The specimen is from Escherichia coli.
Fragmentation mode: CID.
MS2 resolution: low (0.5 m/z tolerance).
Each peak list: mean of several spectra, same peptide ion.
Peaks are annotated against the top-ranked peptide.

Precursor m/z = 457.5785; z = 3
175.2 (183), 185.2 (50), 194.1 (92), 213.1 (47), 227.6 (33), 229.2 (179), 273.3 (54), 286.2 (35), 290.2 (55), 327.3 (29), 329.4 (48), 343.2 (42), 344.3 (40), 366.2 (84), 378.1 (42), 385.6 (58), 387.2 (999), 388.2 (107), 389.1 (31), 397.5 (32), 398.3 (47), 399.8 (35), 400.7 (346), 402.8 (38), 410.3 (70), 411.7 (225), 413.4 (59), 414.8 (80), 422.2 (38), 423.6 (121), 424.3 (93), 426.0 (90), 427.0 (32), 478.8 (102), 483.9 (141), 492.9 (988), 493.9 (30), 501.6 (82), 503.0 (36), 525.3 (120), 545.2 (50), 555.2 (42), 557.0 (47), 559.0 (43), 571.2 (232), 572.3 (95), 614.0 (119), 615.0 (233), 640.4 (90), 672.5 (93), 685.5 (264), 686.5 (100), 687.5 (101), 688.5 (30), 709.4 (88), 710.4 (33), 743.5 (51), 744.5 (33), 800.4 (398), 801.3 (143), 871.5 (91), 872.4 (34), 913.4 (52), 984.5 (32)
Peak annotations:
175.2  y1 +R
290.2  y2 +D
387.2  y3 +P
194.1  y3++
571.2  y5 +LA
286.2  y5++
366.2  y6++ +C(cam)
423.6  y7++ +D
525.3  b5
640.4  b6 +D
800.4  b7 +C(cam)
400.7  b7++
913.4  b8 +L
984.5  b9 +A
492.9  b9++
483.9  b9-H2O++
388.2  y3 M+1
801.3  b7 M+1
Best hit: RAALIDC(cam)LAPDR
Posterior probability: 99%
Other possibilities: n/a
Modifications: carbamidomethylation on C7 | Calculated monoisotopic mass: 1369.7136 Da | Explained intensity: 56% | Cleavages seen: 7 of 11 | Source protein: Outer membrane protein A (ompA, P0A910) | Residues: 317-328 | Species: Escherichia coli